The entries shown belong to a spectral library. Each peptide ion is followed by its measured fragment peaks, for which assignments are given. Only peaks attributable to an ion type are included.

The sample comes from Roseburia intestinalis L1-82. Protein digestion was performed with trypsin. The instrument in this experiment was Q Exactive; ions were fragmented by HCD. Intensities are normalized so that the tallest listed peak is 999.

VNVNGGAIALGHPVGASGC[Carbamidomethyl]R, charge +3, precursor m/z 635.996
167.093 44 int(GH-CO)
172.071 41 int(NG)
175.119 37 y1
186.087 27 int(GGA)
186.123 252 a2
195.087 62 int(GH)
197.092 219 b2-NH3
214.118 999 b2
229.093 98 int(NGG)
299.171 29 int(GGAI)
300.130 154 int(NGGA)
308.171 35 int(LGH)
313.186 104 b3
328.162 29 int(NVN)
379.208 49 int(ALGH)
402.195 52 y8(2+)
427.230 30 b4
461.718 32 y9-H2O(2+)
467.225 79 b5-NH3
470.724 60 y9(2+)
479.201 39 y4
484.252 37 b5
499.235 37 y10(2+)
524.246 30 b6-NH3
555.777 80 y11(2+)
591.295 132 y12(2+)
607.260 155 y6
647.838 99 y13(2+)
683.355 41 y14(2+)
706.328 58 y7
711.866 58 y15(2+)
740.376 148 y16(2+)
786.355 34 y8-NH3
788.885 34 y17-NH3(2+)
797.398 161 y17(2+)
803.381 951 y8
846.932 87 y18(2+)
940.440 134 y9
997.461 364 y10
1110.546 165 y11
1181.583 210 y12
1294.669 38 y13
Confidence: 99%

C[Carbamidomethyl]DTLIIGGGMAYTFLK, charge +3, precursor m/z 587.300
129.102 387 y1-H2O
130.086 211 y1-NH3
133.043 130 a1
136.076 564 Imm-Y
143.118 92 int(IG-CO)
147.113 274 y1
161.074 121 int(GM-CO)
171.113 123 int(IG)
172.071 213 int(GGG)
187.144 94 int(TL-CO)
189.069 95 int(GM)
199.180 280 int(LI-CO)
207.112 144 int(AY-CO)
215.139 173 int(TL)
221.128 91 int(TF-CO)
227.175 190 int(LI)
228.134 76 int(IGG)
233.165 248 int(FL-CO)
235.107 116 int(AY)
242.186 80 y2-H2O
249.123 178 int(TF)
260.197 329 y2
261.159 77 int(FL)
276.065 403 b2
312.155 160 int(DTL-H2O)
318.145 123 int(AYT-H2O)
328.223 77 int(TLI)
330.165 104 int(DTL)
336.155 160 int(AYT)
359.102 713 b3-H2O
362.207 75 int(TFL)
377.112 999 b3
394.176 221 int(YTF-H2O)
407.265 333 y3
412.186 80 int(YTF)
462.202 176 a4
472.186 608 b4-H2O
490.196 734 b4
508.313 392 y4
575.286 191 a5
585.270 120 b5-H2O
603.280 483 b5
671.376 575 y5
742.413 893 y6
873.453 104 y7
930.481 93 y8
987.496 155 y9
1044.518 500 y10
Confidence: 99%